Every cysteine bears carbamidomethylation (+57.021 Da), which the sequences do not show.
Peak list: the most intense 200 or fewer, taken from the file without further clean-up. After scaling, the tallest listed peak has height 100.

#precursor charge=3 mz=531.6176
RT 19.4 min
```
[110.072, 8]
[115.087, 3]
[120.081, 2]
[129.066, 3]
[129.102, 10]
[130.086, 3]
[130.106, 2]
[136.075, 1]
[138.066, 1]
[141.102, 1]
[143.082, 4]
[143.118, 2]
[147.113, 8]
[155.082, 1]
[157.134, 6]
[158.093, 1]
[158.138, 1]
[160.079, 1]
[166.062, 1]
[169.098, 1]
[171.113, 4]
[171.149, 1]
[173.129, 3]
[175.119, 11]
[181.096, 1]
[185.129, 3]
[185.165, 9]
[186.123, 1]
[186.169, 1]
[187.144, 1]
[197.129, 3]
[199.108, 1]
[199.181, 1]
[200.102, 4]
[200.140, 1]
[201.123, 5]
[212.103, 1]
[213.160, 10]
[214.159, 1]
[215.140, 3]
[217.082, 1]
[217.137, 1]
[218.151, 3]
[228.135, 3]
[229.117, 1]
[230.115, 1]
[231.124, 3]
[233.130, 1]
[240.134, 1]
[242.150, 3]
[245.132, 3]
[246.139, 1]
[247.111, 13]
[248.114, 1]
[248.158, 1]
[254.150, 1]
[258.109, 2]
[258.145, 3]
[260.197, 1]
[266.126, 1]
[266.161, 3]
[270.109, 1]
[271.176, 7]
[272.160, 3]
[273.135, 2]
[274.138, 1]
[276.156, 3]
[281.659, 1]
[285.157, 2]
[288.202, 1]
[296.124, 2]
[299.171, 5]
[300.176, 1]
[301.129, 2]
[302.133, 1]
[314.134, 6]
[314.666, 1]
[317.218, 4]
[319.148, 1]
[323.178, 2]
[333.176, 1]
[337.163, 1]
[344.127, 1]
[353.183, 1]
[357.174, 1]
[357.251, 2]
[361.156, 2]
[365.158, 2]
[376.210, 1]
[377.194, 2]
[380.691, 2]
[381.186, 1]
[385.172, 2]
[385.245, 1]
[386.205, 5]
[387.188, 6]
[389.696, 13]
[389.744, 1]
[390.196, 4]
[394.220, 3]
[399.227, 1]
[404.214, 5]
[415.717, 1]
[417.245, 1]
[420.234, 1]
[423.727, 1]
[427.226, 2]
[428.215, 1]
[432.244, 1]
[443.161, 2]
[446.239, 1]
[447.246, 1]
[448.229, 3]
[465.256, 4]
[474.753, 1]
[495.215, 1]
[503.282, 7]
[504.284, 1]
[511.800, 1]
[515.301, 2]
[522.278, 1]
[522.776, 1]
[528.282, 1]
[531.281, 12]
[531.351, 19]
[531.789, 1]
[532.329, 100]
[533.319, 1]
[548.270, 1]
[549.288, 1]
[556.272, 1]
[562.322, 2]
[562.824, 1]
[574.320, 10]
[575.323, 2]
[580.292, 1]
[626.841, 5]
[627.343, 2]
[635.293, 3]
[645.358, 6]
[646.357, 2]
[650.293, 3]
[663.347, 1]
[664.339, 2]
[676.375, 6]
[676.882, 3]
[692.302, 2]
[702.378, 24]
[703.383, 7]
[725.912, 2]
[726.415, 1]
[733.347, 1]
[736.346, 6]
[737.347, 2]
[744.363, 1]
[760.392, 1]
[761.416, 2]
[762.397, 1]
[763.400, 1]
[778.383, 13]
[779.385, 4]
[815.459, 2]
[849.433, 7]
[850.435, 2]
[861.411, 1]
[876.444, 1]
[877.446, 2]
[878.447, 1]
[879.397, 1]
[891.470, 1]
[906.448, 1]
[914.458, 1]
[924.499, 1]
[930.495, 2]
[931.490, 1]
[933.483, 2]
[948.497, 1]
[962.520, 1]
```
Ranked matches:
- KHQAPTDIGAAVQEK - secure
Mods: none; Calculated monoisotopic mass: 1591.8318 Da; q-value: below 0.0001; Stretches of unproven order: K1-H2
Marked peaks: 147.11 y1+, 276.16 y2+, 404.21 y3+, 503.28 y4+, 574.32 y5+, 645.36 y6+, 702.38 y7+, 815.46 y8+, 930.50 y9+, 664.34 y13++, 266.16 b2+, 394.22 b3+, 465.26 b4+, 233.13 b4++, 281.66 b5++, 778.38 b7+, 389.70 b7++, 891.47 b8+, 446.24 b8++, 948.50 b9+, 474.75 b9++, 129.10 y1-H2O+, 130.09 y1-NH3+, 258.15 y2-H2O+, 386.21 y3-H2O+, 387.19 y3-NH3+, 314.67 y6-NH3++, 399.23 y8-H2O++, 376.21 b3-H2O+, 377.19 b3-NH3+, 447.25 b4-H2O+, 448.23 b4-NH3+, 380.69 b7-H2O++, 381.19 b7-NH3++, 200.10 internal GAA, 242.15 internal IGA, 296.12 internal PTD-H2O, 299.17 internal AVQ, 314.13 internal PTD, 337.16 internal HQA, 357.17 internal VQE, 385.17 internal APTD, 428.22 internal AVQE, 110.07 immonium H, 130.11 y1-H2O+ isotope, 300.18 internal AVQ isotope, 390.20 b7++ isotope, 504.28 y4+ isotope, 575.32 y5+ isotope, 646.36 y6+ isotope, 703.38 y7+ isotope, 779.39 b7+ isotope

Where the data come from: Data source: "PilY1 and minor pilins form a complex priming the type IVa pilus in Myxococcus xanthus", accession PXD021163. Sample source (organism): Myxococcus xanthus DK 1622. Experimental condition: strain: DK1622 derivative. Peptides were generated by digestion with trypsin. These spectra were measured on Q Exactive.